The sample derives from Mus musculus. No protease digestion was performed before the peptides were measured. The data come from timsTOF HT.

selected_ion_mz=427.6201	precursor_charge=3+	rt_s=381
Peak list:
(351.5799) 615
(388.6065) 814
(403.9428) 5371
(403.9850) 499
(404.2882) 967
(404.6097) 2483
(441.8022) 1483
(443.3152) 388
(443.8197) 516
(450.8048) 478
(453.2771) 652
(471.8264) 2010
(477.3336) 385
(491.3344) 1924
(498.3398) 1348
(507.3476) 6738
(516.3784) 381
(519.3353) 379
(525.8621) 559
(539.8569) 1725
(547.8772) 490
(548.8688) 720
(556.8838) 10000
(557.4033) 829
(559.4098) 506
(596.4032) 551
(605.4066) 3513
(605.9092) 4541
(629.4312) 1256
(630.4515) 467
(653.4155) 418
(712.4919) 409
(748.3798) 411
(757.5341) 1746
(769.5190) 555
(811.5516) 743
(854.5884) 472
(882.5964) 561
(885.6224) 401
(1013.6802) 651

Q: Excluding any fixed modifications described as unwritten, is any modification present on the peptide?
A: No, none.

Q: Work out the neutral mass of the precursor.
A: 1279.838 Da = 3 × (m/z − 1.00728).

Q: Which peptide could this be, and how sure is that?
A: APVAGKKAKKGIL
Reliability: high, 99%

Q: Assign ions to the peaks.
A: y6 at 629.4312 | y7 at 757.5341 | y8 at 885.6224 | y8^2 at 443.3152 | y9^2 at 471.8264 | y10 at 1013.6802 | y10^2 at 507.3476 | y11^2 at 556.8838 | y12^2 at 605.4066 | y12^3 at 403.9428 | y12^2 13C at 605.9092